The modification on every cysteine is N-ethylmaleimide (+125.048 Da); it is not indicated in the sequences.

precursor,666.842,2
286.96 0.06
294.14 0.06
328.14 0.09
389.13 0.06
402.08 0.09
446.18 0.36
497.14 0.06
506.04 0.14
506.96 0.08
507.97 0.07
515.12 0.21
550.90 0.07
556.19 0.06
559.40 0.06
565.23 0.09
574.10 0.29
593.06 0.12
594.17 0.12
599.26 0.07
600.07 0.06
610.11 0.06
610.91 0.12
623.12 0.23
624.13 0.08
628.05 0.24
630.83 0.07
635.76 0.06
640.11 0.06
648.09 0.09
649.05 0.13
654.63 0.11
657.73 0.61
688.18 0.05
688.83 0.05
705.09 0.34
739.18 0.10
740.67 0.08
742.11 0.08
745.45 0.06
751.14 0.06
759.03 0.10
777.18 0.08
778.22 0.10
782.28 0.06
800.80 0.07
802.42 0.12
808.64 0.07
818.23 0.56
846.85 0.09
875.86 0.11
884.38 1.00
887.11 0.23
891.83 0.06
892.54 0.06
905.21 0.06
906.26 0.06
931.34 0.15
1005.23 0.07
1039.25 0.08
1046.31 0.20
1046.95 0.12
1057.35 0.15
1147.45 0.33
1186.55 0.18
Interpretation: NATDILMQGLEK [99%]
Modifications: none; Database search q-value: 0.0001; Observed mass: 1331.669 Da
Assigned peaks: 286.96 b3, 389.13 y3, 402.08 b4, 446.18 y4, 497.14 b5-H2O, 515.12 b5, 556.19 y5-H2O, 574.10 y5, 610.11 b6-H2O, 628.05 b6, 657.73 p-H2O++, 688.18 y6-NH3, 705.09 y6, 742.11 b7-NH3, 759.03 b7, 818.23 y7, 887.11 b8, 931.34 y8, 1039.25 b10-H2O, 1046.31 y9, 1057.35 b10, 1147.45 y10, 1186.55 b11

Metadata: The peptides come from proteins digested with trypsin. The spectra come from Orbitrap Fusion Lumos, and fragmentation was by CID. Low-resolution MS/MS; allow 0.5 m/z on fragment masses.